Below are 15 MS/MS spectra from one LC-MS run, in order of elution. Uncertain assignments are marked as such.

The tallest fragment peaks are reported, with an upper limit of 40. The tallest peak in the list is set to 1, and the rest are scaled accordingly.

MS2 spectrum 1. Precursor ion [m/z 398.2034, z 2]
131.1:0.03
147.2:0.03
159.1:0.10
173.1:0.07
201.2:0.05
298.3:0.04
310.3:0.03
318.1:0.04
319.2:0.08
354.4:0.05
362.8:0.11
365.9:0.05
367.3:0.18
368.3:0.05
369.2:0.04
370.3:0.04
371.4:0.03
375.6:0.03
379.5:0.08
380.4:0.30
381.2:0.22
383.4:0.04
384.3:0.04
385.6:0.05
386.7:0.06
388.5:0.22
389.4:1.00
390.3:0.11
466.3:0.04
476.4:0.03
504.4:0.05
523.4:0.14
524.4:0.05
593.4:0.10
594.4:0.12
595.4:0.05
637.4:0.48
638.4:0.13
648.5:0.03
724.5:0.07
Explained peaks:
| m/z | ion |
|---|---|
| 131.1 | a2 |
| 147.2 | y1 |
| 159.1 | b2 |
| 310.3 | y2 |
| 319.2 | y6^2+ |
| 362.8 | y7^2+ |
| 367.3 | y3 |
| 368.3 | y3 iso1 |
| 389.4 | prec-H2O^2+ |
| 466.3 | y4 |
| 523.4 | y5 |
| 524.4 | y5 iso1 |
| 637.4 | y6 |
| 638.4 | y6 iso1 |
| 724.5 | y7 |
Peptide call: ASNGVGYK (99%)
Calculated monoisotopic mass: 794.3923 Da
Matched intensity: 56%
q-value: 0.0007

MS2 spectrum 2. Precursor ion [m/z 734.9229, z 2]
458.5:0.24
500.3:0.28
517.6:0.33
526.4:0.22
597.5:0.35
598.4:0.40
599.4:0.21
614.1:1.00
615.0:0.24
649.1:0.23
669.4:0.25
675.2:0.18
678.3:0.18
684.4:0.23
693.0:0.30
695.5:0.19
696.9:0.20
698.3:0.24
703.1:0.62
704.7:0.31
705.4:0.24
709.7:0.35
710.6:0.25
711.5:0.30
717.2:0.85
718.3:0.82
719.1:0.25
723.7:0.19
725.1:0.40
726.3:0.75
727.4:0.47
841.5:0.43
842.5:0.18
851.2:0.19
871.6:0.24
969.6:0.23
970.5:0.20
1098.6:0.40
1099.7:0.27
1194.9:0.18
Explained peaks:
| m/z | ion |
|---|---|
| 500.3 | b4 |
| 598.4 | y6 |
| 614.1 | y11^2+ |
| 678.3 | y12^2+ |
| 726.3 | prec-H2O^2+ |
| 841.5 | y8 |
| 842.5 | y8 iso1 |
| 871.6 | b7 |
| 969.6 | y9 |
| 1098.6 | y10 |
| 1099.7 | y10 iso1 |
| 1194.9 | b10 |
Peptide call: IEKEKNEPIIGAK (99%)
Calculated monoisotopic mass: 1467.8297 Da
Matched intensity: 34%
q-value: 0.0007

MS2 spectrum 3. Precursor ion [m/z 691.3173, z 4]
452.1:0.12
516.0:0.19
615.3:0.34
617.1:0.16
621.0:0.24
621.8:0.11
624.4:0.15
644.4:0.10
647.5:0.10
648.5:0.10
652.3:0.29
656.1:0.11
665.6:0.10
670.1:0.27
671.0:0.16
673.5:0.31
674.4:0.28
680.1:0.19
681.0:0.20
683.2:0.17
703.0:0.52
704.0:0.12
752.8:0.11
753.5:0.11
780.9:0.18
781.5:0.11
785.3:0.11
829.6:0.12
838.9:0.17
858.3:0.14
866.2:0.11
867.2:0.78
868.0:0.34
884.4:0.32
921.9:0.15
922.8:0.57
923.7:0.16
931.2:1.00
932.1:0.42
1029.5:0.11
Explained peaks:
| m/z | ion |
|---|---|
| 516.0 | b9^2+ |
| 652.3 | y13^2+ |
| 680.1 | b13^2+ |
| 703.0 | y14^2+ |
| 752.8 | y15^2+ |
| 780.9 | y16^2+ |
| 838.9 | y17^2+ |
| 867.2 | y18^2+ |
| 884.4 | b8-H2O |
| 931.2 | y19^2+ |
Peptide call: EM(+15.99)KEGDPVQGDGVTAGSNNGDTTPNKK (90%)
Calculated monoisotopic mass: 2761.2461 Da
Matched intensity: 40%
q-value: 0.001

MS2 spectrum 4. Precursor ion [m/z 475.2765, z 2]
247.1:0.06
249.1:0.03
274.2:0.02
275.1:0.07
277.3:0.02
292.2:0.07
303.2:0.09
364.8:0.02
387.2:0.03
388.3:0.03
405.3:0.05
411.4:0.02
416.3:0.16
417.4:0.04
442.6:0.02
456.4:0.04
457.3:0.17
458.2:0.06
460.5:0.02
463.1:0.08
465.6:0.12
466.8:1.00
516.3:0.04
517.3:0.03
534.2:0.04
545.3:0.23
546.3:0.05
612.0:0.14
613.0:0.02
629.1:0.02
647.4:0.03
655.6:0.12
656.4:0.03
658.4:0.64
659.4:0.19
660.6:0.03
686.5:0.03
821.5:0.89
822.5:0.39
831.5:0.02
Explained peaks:
| m/z | ion |
|---|---|
| 274.2 | b2-H2O |
| 275.1 | b2-NH3 |
| 292.2 | b2 |
| 303.2 | y3 |
| 387.2 | b3-H2O |
| 405.3 | b3 |
| 411.4 | y7^2+ |
| 416.3 | y4 |
| 417.4 | y4 iso1 |
| 516.3 | b4-H2O |
| 534.2 | b4 |
| 545.3 | y5 |
| 546.3 | y5 iso1 |
| 647.4 | b5 |
| 658.4 | y6 |
| 659.4 | y6 iso1 |
| 686.5 | b6-H2O |
| 821.5 | y7 |
| 822.5 | y7 iso1 |
Peptide call: KYIELGAR (99%)
Calculated monoisotopic mass: 948.5393 Da
Matched intensity: 60%
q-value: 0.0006

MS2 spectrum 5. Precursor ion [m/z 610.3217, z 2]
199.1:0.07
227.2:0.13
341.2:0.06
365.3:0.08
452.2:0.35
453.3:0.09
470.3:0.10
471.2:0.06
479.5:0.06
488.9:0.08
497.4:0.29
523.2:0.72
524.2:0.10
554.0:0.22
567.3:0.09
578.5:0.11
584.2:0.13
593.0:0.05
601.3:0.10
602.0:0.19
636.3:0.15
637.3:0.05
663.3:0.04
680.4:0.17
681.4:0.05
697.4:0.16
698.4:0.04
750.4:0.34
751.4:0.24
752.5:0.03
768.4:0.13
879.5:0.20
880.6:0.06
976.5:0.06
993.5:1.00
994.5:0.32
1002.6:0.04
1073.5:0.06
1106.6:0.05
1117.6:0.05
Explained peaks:
| m/z | ion |
|---|---|
| 199.1 | a2 |
| 227.2 | b2 |
| 341.2 | b3 |
| 365.3 | y3 |
| 452.2 | y4 |
| 470.3 | b4 |
| 497.4 | y9^2+ |
| 523.2 | y5 |
| 524.2 | y5 iso1 |
| 554.0 | y10^2+ |
| 567.3 | b5-NH3 |
| 584.2 | b5 |
| 601.3 | prec-H2O^2+ |
| 636.3 | y6 |
| 637.3 | y6 iso1 |
| 680.4 | b6-NH3 |
| 681.4 | b6-NH3 iso1 |
| 697.4 | b6 |
| 698.4 | b6 iso1 |
| 750.4 | y7 |
| 768.4 | b7 |
| 879.5 | y8 |
| 880.6 | y8 iso1 |
| 976.5 | y9-NH3 |
| 993.5 | y9 |
| 994.5 | y9 iso1 |
| 1002.6 | b9 |
| 1073.5 | b10 |
| 1106.6 | y10 |
Peptide call: ILNENIASM(+15.99)AK (99%)
Calculated monoisotopic mass: 1218.6278 Da
Matched intensity: 84%
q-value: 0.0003

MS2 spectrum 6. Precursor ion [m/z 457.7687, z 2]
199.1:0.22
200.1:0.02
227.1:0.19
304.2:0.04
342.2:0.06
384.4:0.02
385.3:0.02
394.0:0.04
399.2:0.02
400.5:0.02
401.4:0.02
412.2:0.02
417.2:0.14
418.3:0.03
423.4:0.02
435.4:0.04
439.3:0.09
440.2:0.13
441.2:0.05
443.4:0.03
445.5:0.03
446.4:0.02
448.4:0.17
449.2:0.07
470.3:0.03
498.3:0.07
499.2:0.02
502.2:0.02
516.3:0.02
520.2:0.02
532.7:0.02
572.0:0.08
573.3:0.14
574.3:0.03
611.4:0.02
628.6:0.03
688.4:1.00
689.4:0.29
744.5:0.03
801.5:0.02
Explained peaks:
| m/z | ion |
|---|---|
| 199.1 | a2 |
| 227.1 | b2 |
| 304.2 | y2 |
| 342.2 | b3 |
| 417.2 | y3 |
| 418.3 | y3 iso1 |
| 448.4 | prec-H2O^2+ |
| 470.3 | a5 |
| 516.3 | y4 |
| 573.3 | y5 |
| 574.3 | y5 iso1 |
| 611.4 | b6 |
| 688.4 | y6 |
| 689.4 | y6 iso1 |
| 801.5 | y7 |
Peptide call: LIDGVLER (99%)
Calculated monoisotopic mass: 913.5233 Da
Matched intensity: 72%
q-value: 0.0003

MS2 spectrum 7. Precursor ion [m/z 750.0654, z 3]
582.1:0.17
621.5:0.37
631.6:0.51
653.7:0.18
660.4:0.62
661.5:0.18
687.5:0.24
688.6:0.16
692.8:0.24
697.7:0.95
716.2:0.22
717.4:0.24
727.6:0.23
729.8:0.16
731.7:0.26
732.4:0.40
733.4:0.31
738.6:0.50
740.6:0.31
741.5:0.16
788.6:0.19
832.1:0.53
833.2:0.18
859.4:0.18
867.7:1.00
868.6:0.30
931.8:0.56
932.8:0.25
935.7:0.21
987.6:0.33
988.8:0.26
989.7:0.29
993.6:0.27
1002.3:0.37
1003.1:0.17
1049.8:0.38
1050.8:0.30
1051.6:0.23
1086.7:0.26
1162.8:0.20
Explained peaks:
| m/z | ion |
|---|---|
| 582.1 | y10^2+ |
| 621.5 | y17^3+ |
| 631.6 | y11^2+ |
| 660.4 | y6 |
| 661.5 | y6 iso1 |
| 687.5 | b7 |
| 697.7 | y19^3+ |
| 788.6 | y7 |
| 832.1 | y15^2+ |
| 867.7 | y16^2+ |
| 931.8 | y17^2+ |
| 935.7 | y8 |
| 987.6 | b10 |
| 988.8 | b10 iso1 |
| 1002.3 | b19^2+ |
| 1049.8 | y9 |
| 1050.8 | y9 iso1 |
| 1086.7 | b11 |
| 1162.8 | y10 |
Peptide call: SAIDKATANDVINFKPTSEVK (99%)
Calculated monoisotopic mass: 2247.1747 Da
Matched intensity: 59%
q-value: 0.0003

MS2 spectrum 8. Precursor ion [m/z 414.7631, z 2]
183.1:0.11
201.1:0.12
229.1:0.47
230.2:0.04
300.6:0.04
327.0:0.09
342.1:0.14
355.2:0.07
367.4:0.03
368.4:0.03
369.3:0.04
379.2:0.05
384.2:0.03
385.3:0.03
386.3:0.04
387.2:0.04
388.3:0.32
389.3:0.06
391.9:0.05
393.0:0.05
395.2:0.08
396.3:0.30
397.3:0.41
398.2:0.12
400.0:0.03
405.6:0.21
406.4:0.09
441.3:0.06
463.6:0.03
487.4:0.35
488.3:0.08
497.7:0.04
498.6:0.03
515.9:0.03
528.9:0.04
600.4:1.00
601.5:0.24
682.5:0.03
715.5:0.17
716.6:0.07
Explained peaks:
| m/z | ion |
|---|---|
| 201.1 | a2 |
| 229.1 | b2 |
| 342.1 | b3 |
| 388.3 | y4 |
| 389.3 | y4 iso1 |
| 405.6 | prec-H2O^2+ |
| 441.3 | b4 |
| 487.4 | y5 |
| 488.3 | y5 iso1 |
| 600.4 | y6 |
| 601.5 | y6 iso1 |
| 682.5 | b7 |
| 715.5 | y7 |
| 716.6 | y7 iso1 |
Peptide call: LDIVGALK (99%)
Calculated monoisotopic mass: 827.5117 Da
Matched intensity: 63%
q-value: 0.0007

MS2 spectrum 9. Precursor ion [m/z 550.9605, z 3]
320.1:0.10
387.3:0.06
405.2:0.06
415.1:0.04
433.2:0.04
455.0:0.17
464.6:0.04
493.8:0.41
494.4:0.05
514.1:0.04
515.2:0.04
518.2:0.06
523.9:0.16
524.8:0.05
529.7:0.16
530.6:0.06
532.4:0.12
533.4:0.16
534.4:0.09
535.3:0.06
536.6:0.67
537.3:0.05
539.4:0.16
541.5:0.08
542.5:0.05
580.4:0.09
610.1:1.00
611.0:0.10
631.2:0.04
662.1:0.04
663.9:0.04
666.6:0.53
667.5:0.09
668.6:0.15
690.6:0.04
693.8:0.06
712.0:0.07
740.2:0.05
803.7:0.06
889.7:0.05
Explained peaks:
| m/z | ion |
|---|---|
| 320.1 | b3 |
| 415.1 | b4-H2O |
| 433.2 | b4 |
| 455.0 | y9^2+ |
| 493.8 | y13^3+ |
| 532.4 | b10-H2O^2+ or y14^3+ |
| 536.6 | y10^2+ |
| 580.4 | b5 |
| 610.1 | y11^2+ |
| 666.6 | y12^2+ |
Peptide call: GDM(+15.99)LFYPLGAAKPVR (90%)
Calculated monoisotopic mass: 1649.8599 Da
Matched intensity: 59%
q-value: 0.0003

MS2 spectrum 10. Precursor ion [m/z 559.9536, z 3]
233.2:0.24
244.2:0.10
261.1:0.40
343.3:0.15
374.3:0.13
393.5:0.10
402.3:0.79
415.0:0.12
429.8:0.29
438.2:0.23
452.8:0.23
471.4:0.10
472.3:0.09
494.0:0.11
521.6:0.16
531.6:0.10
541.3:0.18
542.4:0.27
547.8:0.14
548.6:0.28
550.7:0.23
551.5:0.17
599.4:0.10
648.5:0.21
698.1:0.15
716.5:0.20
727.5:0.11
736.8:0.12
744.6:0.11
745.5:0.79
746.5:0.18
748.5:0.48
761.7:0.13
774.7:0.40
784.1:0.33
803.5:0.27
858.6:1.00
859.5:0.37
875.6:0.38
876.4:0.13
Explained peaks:
| m/z | ion |
|---|---|
| 343.3 | y3 |
| 402.3 | y7^2+ |
| 438.2 | b8^2+ |
| 452.8 | y8^2+ |
| 541.3 | y5-H2O |
| 542.4 | y5-NH3 |
| 716.5 | y13^2+ |
| 774.7 | b7 |
| 803.5 | y7 |
| 875.6 | b8 |
| 876.4 | b8 iso1 |
Peptide call: FVEPTSITPFSEPAR (90%)
Calculated monoisotopic mass: 1676.8410 Da
Matched intensity: 32%
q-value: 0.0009

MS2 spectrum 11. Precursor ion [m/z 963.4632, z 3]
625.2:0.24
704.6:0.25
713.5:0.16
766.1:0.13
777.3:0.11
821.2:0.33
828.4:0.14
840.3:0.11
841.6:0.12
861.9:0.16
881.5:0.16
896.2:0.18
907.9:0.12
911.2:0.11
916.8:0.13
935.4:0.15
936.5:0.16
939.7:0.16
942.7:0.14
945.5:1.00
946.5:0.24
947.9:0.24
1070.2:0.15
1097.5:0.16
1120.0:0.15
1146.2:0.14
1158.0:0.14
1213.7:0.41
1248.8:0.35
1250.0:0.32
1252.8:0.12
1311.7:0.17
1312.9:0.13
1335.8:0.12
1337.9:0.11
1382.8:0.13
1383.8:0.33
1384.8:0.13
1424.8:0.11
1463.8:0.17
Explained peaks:
| m/z | ion |
|---|---|
| 713.5 | b14^2+ |
| 777.3 | y22^3+ |
| 821.2 | b16^2+ |
| 881.5 | y7 |
| 916.8 | y17^2+ |
| 1070.2 | b21^2+ |
| 1213.7 | y23^2+ |
| 1248.8 | y11 |
| 1250.0 | y11 iso1 |
| 1463.8 | y13 |
Peptide call: NSNFPGHM(+15.99)VGPDGVSQPQAAMVILDYK (60%)

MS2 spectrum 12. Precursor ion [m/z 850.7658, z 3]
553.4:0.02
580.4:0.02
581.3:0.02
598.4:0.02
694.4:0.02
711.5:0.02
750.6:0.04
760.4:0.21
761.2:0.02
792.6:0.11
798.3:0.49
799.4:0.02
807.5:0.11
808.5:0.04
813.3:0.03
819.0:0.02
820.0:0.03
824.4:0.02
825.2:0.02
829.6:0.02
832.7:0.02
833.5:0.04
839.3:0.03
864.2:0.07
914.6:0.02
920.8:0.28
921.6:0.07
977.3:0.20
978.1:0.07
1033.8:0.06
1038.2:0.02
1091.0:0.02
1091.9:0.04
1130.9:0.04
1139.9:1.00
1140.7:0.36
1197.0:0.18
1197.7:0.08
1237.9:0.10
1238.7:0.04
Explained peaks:
| m/z | ion |
|---|---|
| 581.3 | b6-NH3 |
| 598.4 | b6 |
| 694.4 | b7-NH3 |
| 711.5 | b7 |
| 750.6 | y12^2+ |
| 760.4 | y19^3+ |
| 792.6 | y20-NH3^3+ or y20-H2O^3+ |
| 798.3 | y20^3+ |
| 807.5 | y13^2+ or b8-NH3 |
| 819.0 | b15^2+ |
| 824.4 | b8 |
| 864.2 | y14^2+ |
| 914.6 | y7 |
| 920.8 | y15^2+ |
| 977.3 | y16^2+ |
| 1033.8 | y17^2+ |
| 1091.0 | y18^2+ |
| 1139.9 | y19^2+ |
| 1197.0 | y20^2+ |
Peptide call: SANPDLIIINGRQEDFYEQLSK (99%)
Calculated monoisotopic mass: 2549.2762 Da
Matched intensity: 72%
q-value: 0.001

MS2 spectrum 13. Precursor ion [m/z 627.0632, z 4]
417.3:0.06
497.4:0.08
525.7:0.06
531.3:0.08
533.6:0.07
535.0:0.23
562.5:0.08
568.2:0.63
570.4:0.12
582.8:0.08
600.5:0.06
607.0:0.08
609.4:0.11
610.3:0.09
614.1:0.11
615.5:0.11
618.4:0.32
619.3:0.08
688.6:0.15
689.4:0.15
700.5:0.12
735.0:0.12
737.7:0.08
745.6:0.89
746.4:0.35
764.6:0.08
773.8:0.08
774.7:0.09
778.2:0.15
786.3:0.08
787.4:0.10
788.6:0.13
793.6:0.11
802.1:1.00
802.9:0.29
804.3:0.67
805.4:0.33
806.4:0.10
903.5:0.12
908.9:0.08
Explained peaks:
| m/z | ion |
|---|---|
| 417.3 | y3 |
| 531.3 | y4 |
| 600.5 | y5-H2O |
| 618.4 | y5 |
| 619.3 | y5 iso1 |
| 688.6 | b12^2+ |
| 745.6 | b13^2+ |
| 786.3 | y7-H2O |
| 787.4 | y7-NH3 |
| 802.1 | b14^2+ |
| 804.3 | y7 |
| 805.4 | y7 iso1 |
| 903.5 | y8 |
| 908.9 | b16^2+ |
Peptide call: NFM(+15.99)LDDKPDAVINIVDASNIER (90%)
Calculated monoisotopic mass: 2504.2217 Da
Matched intensity: 52%
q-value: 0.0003

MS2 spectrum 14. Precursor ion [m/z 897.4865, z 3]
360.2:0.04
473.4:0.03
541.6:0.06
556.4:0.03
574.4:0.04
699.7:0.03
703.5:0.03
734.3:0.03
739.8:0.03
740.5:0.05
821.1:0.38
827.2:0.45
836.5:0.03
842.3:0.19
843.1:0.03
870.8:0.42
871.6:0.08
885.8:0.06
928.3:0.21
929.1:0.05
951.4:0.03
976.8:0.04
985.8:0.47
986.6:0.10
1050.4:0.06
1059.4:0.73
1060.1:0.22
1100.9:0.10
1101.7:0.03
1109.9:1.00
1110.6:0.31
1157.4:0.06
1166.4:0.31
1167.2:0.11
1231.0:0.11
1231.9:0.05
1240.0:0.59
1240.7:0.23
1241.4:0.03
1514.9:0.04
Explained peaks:
| m/z | ion |
|---|---|
| 360.2 | b3 |
| 473.4 | b4 |
| 541.6 | y9^2+ |
| 556.4 | b5-H2O |
| 574.4 | b5 |
| 699.7 | y12^2+ |
| 703.5 | b6-H2O |
| 827.2 | y22^3+ |
| 836.5 | b7 |
| 842.3 | y15^2+ |
| 870.8 | y16^2+ |
| 928.3 | y17^2+ |
| 951.4 | b8 |
| 985.8 | y18^2+ |
| 1059.4 | y19^2+ |
| 1100.9 | y20-H2O^2+ or y20-NH3^2+ |
| 1109.9 | y20^2+ |
| 1166.4 | y21^2+ |
| 1231.0 | y22-H2O^2+ or y22-NH3^2+ |
| 1240.0 | y22^2+ |
Peptide call: IVFLTFDDGPSTTNTPQVLDILKR (90%)
Calculated monoisotopic mass: 2689.4327 Da
Matched intensity: 71%
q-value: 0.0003

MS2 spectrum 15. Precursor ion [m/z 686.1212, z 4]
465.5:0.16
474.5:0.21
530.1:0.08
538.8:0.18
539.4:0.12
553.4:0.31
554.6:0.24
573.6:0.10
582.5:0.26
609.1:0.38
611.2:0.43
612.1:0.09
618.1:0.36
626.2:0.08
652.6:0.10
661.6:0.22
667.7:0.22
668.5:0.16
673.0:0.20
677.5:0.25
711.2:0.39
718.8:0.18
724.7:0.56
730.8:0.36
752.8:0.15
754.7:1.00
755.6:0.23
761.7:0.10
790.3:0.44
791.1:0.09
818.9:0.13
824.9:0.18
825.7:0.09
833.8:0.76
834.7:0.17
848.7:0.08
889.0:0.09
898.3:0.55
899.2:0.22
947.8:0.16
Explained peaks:
| m/z | ion |
|---|---|
| 474.5 | b9^2+ or y12^3+ |
| 538.8 | b10^2+ |
| 553.4 | b5 |
| 582.5 | b11^2+ |
| 618.1 | b12^2+ |
| 661.6 | b13^2+ |
| 711.2 | y12^2+ |
| 730.8 | y20^3+ |
| 754.7 | y13^2+ |
| 761.7 | b15^2+ |
| 790.3 | y14^2+ |
| 833.8 | y15^2+ |
| 898.3 | y16^2+ |
| 947.8 | y17^2+ |
Peptide call: LRPGEPPTVESASSLLNALFFDPKR (90%)
Calculated monoisotopic mass: 2740.4548 Da
Matched intensity: 53%
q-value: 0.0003

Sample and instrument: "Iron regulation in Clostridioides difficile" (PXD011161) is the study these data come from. In terms of species, the sample is from Clostridioides difficile 050-P50-2011. Conditions of this sample: material: cells (cytoplasmic proteome); genotype: wild type; treatment: low iron; dose: 0.2 µM iron; time: exponential growth phase; medium: Clostridium difficile minimal medium (CDMM). Proteins were subjected to digestion with trypsin. Data were collected with CID fragmentation on LTQ Orbitrap Elite. Low-resolution MS/MS; allow 0.5 m/z on fragment masses.